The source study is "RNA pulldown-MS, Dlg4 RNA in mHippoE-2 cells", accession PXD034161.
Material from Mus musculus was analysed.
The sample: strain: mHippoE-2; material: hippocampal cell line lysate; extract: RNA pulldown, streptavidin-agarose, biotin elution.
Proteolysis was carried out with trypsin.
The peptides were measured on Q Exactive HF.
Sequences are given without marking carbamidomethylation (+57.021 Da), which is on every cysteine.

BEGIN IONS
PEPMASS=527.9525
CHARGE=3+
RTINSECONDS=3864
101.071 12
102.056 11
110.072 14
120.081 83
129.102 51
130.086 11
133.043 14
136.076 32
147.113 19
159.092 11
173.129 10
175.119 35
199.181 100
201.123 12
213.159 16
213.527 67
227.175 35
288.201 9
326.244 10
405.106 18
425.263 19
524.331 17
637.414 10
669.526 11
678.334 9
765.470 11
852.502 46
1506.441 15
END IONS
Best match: LIDECVSQIVLHR [firm]
Modified residues: only the fixed ones
Molecular formula: C68H116N20O21S
Monoisotopic mass: 1580.8345 Da
Precursor error: +0.8 ppm
Bonds covered: 7 of 12
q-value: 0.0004
Organism: Mus musculus
Residues the ladder does not order: D3-V6, L11-H12
Fragment ions: 199.181 [a_2] | 852.502 [y_7] | 175.119 [y_1] | 227.175 [b_2] | 425.263 [y_3] | 405.106 [internal DEC] | 524.331 [y_4] | 213.159 [internal IV] | 133.043 [imm. C(cam)] | 110.072 [imm. H] | 101.071 [imm. Q] | 102.056 [imm. E] | 765.470 [y_6] | 326.244 [internal IVL] | 637.414 [y_5] | 678.334 [y_11(2+)]